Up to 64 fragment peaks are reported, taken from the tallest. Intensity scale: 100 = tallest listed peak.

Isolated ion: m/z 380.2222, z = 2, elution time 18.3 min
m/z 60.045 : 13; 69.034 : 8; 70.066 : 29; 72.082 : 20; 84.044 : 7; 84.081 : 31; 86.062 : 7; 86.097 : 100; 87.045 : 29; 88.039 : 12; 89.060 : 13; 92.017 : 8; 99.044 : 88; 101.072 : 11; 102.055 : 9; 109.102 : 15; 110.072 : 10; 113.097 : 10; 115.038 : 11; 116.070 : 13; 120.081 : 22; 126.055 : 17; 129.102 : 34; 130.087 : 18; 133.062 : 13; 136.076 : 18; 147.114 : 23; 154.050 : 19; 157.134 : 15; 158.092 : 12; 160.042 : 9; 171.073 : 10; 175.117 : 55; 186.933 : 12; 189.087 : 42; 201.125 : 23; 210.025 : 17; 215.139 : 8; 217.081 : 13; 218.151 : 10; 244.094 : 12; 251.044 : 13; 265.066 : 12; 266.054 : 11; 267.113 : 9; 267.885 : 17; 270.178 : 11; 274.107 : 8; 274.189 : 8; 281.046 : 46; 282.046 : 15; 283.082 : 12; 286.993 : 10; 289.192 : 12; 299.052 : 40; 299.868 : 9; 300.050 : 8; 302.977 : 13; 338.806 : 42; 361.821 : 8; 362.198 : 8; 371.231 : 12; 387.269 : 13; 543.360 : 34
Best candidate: SEGVLVR
Assignment confidence: 0.95
Alternatives: nothing close
Mods: none | Elemental formula: C32H58N10O11 | Explained intensity: 28% | Backbone bonds with an ion: 5 of 6 | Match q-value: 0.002 | From protein: HECT domain E3 ubiquitin protein ligase 4 (Hectd4, E9Q2E4) | Protein's organism: Mus musculus | Observed mass: 758.430 Da
Peak identities:
m/z 60.045 : 13 a1; 69.034 : 8 ?; 70.066 : 29 ?; 72.082 : 20 V immonium; 84.044 : 7 E-H2O immonium; 84.081 : 31 ?; 86.062 : 7 ?; 86.097 : 100 L/I immonium; 87.045 : 29 ?; 88.039 : 12 ?; 89.060 : 13 ?; 92.017 : 8 ?; 99.044 : 88 ?; 101.072 : 11 ?; 102.055 : 9 E immonium; 109.102 : 15 ?; 110.072 : 10 ?; 113.097 : 10 ?; 115.038 : 11 ?; 116.070 : 13 ?; 120.081 : 22 ?; 126.055 : 17 ?; 129.102 : 34 ?; 130.087 : 18 ?; 133.062 : 13 ?; 136.076 : 18 ?; 147.114 : 23 ?; 154.050 : 19 ?; 157.134 : 15 ?; 158.092 : 12 y1-NH3; 160.042 : 9 ?; 171.073 : 10 ?; 175.117 : 55 y1; 186.933 : 12 ?; 189.087 : 42 a2; 201.125 : 23 ?; 210.025 : 17 ?; 215.139 : 8 ?; 217.081 : 13 b2; 218.151 : 10 ?; 244.094 : 12 ?; 251.044 : 13 ?; 265.066 : 12 ?; 266.054 : 11 ?; 267.113 : 9 ?; 267.885 : 17 ?; 270.178 : 11 internal-GVL; 274.107 : 8 b3; 274.189 : 8 y2; 281.046 : 46 ?; 282.046 : 15 ?; 283.082 : 12 ?; 286.993 : 10 ?; 289.192 : 12 ?; 299.052 : 40 ?; 299.868 : 9 ?; 300.050 : 8 ?; 302.977 : 13 ?; 338.806 : 42 ?; 361.821 : 8 ?; 362.198 : 8 ?; 371.231 : 12 ?; 387.269 : 13 y3; 543.360 : 34 y5

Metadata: Sample origin: Mus musculus. Sample details: material: cerebral cortex; genotype: 14-3-3θ S232A knock-in; sex: male; time: 3 months of age; extract: anti-14-3-3θ immunoprecipitation. Proteins were digested with trypsin. Mass spectrometer LTQ Orbitrap Velos, fragmentation HCD.